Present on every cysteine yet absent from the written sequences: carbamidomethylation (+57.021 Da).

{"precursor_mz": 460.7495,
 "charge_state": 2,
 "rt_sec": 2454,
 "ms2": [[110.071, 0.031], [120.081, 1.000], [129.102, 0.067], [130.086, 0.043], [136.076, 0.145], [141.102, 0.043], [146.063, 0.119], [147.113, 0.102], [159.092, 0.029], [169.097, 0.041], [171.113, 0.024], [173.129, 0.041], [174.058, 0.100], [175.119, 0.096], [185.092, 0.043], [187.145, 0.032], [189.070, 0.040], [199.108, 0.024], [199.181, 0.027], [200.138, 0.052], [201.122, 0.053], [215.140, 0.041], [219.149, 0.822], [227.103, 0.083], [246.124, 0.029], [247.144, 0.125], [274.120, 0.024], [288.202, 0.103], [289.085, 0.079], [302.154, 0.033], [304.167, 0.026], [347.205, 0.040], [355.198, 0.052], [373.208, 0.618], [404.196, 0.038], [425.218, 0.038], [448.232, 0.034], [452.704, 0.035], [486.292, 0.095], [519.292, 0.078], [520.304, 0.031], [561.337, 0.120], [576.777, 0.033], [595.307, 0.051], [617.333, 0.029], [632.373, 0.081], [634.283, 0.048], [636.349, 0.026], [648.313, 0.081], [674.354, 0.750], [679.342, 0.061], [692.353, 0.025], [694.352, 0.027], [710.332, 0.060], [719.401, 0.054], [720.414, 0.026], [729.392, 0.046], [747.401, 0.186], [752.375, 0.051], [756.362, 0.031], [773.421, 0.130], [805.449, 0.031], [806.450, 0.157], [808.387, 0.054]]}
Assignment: FVGMLPEK
Estimated confidence: 0.99
Other possibilities: none in contention
Modifications: none | Chemical formula: C43H69N9O11S | Mass error: +0.8 ppm | Matched intensity: 60% | Bond coverage: 6 of 7 | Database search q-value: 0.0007 | Protein: Destrin (Dstn, Q9R0P5) | Residues: 71-78 | Organism: Mus musculus | Observed mass: 919.484 Da | Specificity: one end was not made by the enzyme
Explained peaks: y1 at 147.113, y3 at 373.208, y4 at 486.292, y5 at 617.333, y6 at 674.354, y7 at 773.421, b2 at 247.144, b3 at 304.167, y1-H2O at 129.102, y1-NH3 at 130.086, y3-H2O at 355.198, a2 at 219.149, GM internal at 189.070, PE-CO internal at 199.108, PE internal at 227.103, GML internal at 302.154, F immonium at 120.081

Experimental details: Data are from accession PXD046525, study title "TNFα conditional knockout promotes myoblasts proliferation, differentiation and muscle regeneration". The sample under study is from Mus musculus. Sample conditions: material: primary myoblasts; genotype: floxed control (Tnf flox); time: 2 days differentiation; extract: cytoplasmic protein fraction. Cleaved with trypsin. Instrument = Orbitrap Exploris 480; fragmentation = HCD.